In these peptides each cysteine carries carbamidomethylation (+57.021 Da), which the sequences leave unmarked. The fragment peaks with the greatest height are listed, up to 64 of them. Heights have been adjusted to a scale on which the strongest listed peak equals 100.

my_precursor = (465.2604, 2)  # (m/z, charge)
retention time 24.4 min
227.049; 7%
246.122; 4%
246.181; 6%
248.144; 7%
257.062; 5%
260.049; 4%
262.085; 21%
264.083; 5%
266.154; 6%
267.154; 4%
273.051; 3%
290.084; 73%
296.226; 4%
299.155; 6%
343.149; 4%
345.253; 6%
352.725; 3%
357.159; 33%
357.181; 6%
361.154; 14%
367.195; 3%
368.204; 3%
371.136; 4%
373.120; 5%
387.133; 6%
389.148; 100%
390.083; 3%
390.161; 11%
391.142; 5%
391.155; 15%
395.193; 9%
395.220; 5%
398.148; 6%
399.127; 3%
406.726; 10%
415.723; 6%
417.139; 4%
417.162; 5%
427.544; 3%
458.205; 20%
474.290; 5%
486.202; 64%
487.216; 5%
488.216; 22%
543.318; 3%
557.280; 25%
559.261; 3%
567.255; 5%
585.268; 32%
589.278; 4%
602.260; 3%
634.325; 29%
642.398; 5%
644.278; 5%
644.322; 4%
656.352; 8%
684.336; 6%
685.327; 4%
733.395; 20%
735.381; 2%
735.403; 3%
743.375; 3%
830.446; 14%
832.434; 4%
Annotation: y2 = 246.181 | y3 = 345.253 | y6++ = 367.195 | y7-H2O++ = 406.726 | y7++ = 415.723 | y4 = 474.290 | b5-H2O = 567.255 | b5 = 585.268 | y5 = 634.325 | b6 = 684.336 | y6 = 733.395 | y7 = 830.446
Top hit: VPVCEVVK
Estimated confidence: 0.99
Mods: only the fixed ones | Molecular formula: C41H72N10O12S | Theoretical neutral mass: 928.5052 Da | Matched intensity: 20% | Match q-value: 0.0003 | Measured neutral mass: 928.506 Da

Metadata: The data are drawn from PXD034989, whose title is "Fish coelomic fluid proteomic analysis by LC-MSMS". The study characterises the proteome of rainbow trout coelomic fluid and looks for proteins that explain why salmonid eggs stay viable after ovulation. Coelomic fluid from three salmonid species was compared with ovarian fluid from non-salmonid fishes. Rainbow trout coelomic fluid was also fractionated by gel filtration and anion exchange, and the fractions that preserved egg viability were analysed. Cleavage enzyme: trypsin. The instrument used was timsTOF Pro.